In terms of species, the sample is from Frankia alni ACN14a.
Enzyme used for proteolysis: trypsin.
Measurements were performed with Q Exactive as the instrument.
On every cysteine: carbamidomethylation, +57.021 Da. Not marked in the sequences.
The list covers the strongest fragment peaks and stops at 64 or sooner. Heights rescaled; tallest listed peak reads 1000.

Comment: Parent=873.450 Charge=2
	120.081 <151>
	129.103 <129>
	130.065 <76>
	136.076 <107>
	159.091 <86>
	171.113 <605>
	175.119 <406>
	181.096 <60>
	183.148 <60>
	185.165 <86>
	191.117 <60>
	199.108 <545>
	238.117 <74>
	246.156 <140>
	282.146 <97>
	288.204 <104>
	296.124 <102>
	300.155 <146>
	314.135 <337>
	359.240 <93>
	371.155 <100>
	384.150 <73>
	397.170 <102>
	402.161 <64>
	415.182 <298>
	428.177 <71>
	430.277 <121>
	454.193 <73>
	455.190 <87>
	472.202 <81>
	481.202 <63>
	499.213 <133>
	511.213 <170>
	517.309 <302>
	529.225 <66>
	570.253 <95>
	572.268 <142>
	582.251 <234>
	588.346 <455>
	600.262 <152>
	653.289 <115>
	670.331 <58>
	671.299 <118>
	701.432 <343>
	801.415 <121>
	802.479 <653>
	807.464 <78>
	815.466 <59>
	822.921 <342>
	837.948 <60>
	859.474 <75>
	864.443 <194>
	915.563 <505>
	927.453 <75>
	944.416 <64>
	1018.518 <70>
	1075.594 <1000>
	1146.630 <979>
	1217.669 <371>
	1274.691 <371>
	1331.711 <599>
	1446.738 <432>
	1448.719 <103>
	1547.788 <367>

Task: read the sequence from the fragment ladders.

From precursor m/z 873.450 and charge 2+, the neutral mass comes to 1744.885 Da.

y ions, from the C-terminus, starting at water plus a proton (19.018):
y1 175.119: +156.101 = R
y2 246.156: +71.037 = A
y3 359.240: +113.084 = L/I
y4 430.277: +71.037 = A
y5 517.309: +87.032 = S
y6 588.346: +71.037 = A
y7 701.432: +113.086 = L/I
y8 802.479: +101.047 = T
y9 915.563: +113.084 = L/I
y10 1075.594: +160.031 = C(+57.02)
y11 1146.630: +71.036 = A
y12 1217.669: +71.039 = A
y13 1274.691: +57.022 = G
y14 1331.711: +57.020 = G
y15 1446.738: +115.027 = D
y16 1547.788: +101.050 = T
From the last y ion up to MH+: 198.10 = perhaps P + T (order unknown)

The b series is read from the N-terminus and starts from a proton (1.007):
b2 199.108: +198.101 = perhaps P + T (order unknown)
b3 300.155: +101.047 = T
b4 415.182: +115.027 = D
b5 472.202: +57.020 = G
b6 529.225: +57.023 = G
b7 600.262: +71.037 = A
b8 671.299: +71.037 = A
b10 944.416: +273.117 = perhaps C(+57.02) + L/I, or S + W (order unknown)

Reading, N- to C-terminus: [198.101 Da]TDGGAACLTLASALAR (unresolved stretches are given as masses). Each L may be isoleucine.

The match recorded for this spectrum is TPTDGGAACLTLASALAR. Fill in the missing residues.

TP weighs 198.100, for the gap of 198.101.
Total: 1744.878 Da calculated, 1744.885 Da from the precursor.

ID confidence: 99%
Fragment ions:
* 1075.594 = y_10
* 1146.630 = y_11
* 802.479 = y_8
* 171.113 = a_2
* 1331.711 = y_14
* 199.108 = b_2
* 915.563 = y_9
* 588.346 = y_6
* 1446.738 = y_15
* 175.119 = y_1
* 1274.691 = y_13
* 1217.669 = y_12
* 1547.788 = y_16
* 701.432 = y_7
* 822.921 = y_17²⁺
* 314.135 = internal PTD
* 517.309 = y_5
* 415.182 = b_4
* 582.251 = b_7-H2O
* 864.443 = parent-H2O²⁺
* 511.213 = b_6-H2O
* 600.262 = b_7
* 300.155 = b_3
* 572.268 = a_7
* 246.156 = y_2
* 499.213 = internal PTDGGA
* 430.277 = y_4
* 671.299 = b_8
* 653.289 = b_8-H2O
* 397.170 = b_4-H2O
* 296.124 = internal PTD-H2O
* 371.155 = internal PTDG
* 282.146 = b_3-H2O
* 359.240 = y_3
* 472.202 = b_5
* 454.193 = b_5-H2O
* 428.177 = internal PTDGG
* 529.225 = b_6
* 944.416 = b_10
* 181.096 = b_2-H2O